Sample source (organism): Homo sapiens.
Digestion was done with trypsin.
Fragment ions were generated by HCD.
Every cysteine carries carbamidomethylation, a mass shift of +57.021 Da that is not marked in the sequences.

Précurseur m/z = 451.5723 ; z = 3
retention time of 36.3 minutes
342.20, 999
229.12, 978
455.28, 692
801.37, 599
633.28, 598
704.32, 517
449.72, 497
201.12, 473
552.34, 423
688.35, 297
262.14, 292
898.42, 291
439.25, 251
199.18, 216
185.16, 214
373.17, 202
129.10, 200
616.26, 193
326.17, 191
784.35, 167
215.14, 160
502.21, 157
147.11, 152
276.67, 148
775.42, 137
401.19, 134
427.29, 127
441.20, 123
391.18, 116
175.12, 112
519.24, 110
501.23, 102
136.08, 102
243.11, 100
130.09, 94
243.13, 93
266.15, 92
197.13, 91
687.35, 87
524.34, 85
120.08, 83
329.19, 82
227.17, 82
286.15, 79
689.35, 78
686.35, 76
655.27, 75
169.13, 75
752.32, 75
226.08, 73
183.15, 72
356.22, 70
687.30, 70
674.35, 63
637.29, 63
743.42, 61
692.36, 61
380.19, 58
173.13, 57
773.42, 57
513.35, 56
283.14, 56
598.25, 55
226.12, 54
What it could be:
- VEILPPANQEDK	99%
Elemental formula: C59H97N15O21
Explained intensity: 77%
Backbone bonds with an ion: 10 of 11
Protein match: Nucleoplasmin-2 (NPM2, Q86SE8)
Location: 62-73
Protein's organism: Homo sapiens
Precursor neutral mass: 1351.695 Da
Order not fixed by the main ion series: V1-E2
Ion assignments: 147.11 [y1] | 262.14 [y2] | 391.18 [y3] | 519.24 [y4] | 633.28 [y5] | 704.32 [y6] | 801.37 [y7] | 401.19 [y7++] | 898.42 [y8] | 449.72 [y8++] | 229.12 [b2] | 342.20 [b3] | 455.28 [b4] | 552.34 [b5] | 129.10 [y1-H2O] | 130.09 [y1-NH3] | 373.17 [y3-H2O] | 501.23 [y4-H2O] | 502.21 [y4-NH3] | 616.26 [y5-NH3] | 784.35 [y7-NH3] | 441.20 [y8-NH3++] | 201.12 [a2] | 427.29 [a4] | 524.34 [a5] | 199.18 [internal-IL-CO] | 215.14 [internal-EI-CO] | 227.17 [internal-IL] | 243.11 [internal-NQ] | 243.13 [internal-EI] | 266.15 [internal-PPA] | 283.14 [internal-PAN] | 356.22 [internal-EIL] | 380.19 [internal-PPAN] | 637.29 [internal-PPANQE] | 655.27 [internal-PANQED]